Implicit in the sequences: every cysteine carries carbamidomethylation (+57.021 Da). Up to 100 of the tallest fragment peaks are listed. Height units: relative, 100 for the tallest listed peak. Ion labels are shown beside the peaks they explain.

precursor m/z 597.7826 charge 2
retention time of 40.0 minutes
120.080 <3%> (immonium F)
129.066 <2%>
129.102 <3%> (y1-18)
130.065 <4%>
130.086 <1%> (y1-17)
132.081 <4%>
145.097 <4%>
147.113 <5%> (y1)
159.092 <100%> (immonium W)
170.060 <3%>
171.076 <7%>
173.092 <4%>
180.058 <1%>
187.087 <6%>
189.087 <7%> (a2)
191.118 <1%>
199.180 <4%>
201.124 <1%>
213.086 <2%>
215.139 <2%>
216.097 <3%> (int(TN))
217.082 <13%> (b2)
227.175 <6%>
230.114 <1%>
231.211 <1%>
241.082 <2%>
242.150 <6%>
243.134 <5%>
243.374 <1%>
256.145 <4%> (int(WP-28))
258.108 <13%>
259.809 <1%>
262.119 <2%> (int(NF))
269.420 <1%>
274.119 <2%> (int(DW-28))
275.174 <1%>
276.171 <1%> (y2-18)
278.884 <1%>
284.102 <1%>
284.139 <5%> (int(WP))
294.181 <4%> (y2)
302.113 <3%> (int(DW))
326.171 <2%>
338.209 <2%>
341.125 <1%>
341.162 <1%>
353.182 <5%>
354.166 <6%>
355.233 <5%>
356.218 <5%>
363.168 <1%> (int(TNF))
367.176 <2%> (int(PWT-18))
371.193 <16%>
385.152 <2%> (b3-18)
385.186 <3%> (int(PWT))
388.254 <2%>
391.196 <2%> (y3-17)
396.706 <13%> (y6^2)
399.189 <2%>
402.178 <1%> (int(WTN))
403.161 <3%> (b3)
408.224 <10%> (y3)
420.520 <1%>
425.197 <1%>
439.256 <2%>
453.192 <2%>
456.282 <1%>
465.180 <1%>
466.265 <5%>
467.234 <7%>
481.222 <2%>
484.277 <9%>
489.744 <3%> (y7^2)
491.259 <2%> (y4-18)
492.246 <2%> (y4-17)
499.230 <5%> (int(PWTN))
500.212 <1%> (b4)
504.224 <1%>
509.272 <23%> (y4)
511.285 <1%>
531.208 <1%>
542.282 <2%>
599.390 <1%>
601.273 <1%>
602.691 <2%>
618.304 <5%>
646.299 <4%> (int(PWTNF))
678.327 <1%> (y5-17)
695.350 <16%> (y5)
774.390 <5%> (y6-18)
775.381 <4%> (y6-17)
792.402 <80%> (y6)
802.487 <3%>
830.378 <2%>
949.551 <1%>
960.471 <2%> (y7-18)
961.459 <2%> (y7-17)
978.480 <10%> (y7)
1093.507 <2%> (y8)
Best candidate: TDWPWTNFK
Confidence: very high, 99%
Mods: none | Backbone bonds with an ion: 8 of 8 | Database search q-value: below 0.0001 | Neutral mass: 1193.551 Da

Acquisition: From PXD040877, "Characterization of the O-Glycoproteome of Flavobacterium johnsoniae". The sample analysed here came from Flavobacterium johnsoniae UW101. Conditions of this sample: strain: UW101; extract: SDS-PAGE gel bands, trypsin digest. Digestion was done with trypsin. These spectra were measured on Orbitrap Fusion Lumos.